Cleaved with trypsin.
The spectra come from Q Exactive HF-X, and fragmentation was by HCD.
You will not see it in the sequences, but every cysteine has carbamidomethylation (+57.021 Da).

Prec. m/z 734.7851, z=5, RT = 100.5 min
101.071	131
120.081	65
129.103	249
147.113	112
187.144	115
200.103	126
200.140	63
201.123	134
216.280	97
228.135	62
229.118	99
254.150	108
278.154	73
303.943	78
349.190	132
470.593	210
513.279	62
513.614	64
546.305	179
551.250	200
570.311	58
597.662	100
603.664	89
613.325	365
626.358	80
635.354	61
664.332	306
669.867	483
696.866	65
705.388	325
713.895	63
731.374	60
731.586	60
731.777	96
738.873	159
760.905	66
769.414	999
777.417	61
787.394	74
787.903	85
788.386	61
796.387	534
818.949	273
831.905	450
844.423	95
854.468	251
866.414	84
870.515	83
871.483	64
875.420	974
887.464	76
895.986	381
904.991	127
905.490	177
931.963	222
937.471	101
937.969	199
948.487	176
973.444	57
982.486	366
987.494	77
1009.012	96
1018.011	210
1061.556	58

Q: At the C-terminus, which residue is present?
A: Lysine, K.

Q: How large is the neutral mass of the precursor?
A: The neutral mass is 3668.889 Da, from (m/z − 1.00728) × 5.

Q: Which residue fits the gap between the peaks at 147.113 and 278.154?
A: The distance between the peaks is 131.041, which fits the residue mass of methionine (M), 131.040.

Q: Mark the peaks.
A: immonium Q at 101.071 | b2-H2O²⁺ at 120.081 | y1-H2O at 129.103 | y1 at 147.113 | int AQ at 200.103 | int VT at 201.123 | b4-NH3²⁺ at 228.135 | int DI at 229.118 | y2 at 278.154 | y3 at 349.190 | b13³⁺ at 470.593 | b14³⁺ at 513.279 | b14³⁺ isotope at 513.614 | b15³⁺ at 546.305 | y5 at 551.250 | b17³⁺ at 603.664 | b11²⁺ at 613.325 | y6 at 664.332 | b12²⁺ at 669.867 | b13-NH3²⁺ at 696.866 | b13²⁺ at 705.388 | precursor-NH3⁵⁺ at 731.374 | y14²⁺ at 738.873 | b14-NH3²⁺ at 760.905 | b14²⁺ at 769.414 | y7 at 777.417 | b15²⁺ at 818.949 | b16²⁺ at 854.468 | y17-NH3²⁺ at 866.414 | b17-H2O²⁺ at 895.986 | b17²⁺ at 904.991 | b17²⁺ isotope at 905.490 | y9 at 948.487

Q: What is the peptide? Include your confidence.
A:
1) KQSKPVTTPEEIAQVATISANGDKDIGNIISDAMK: firm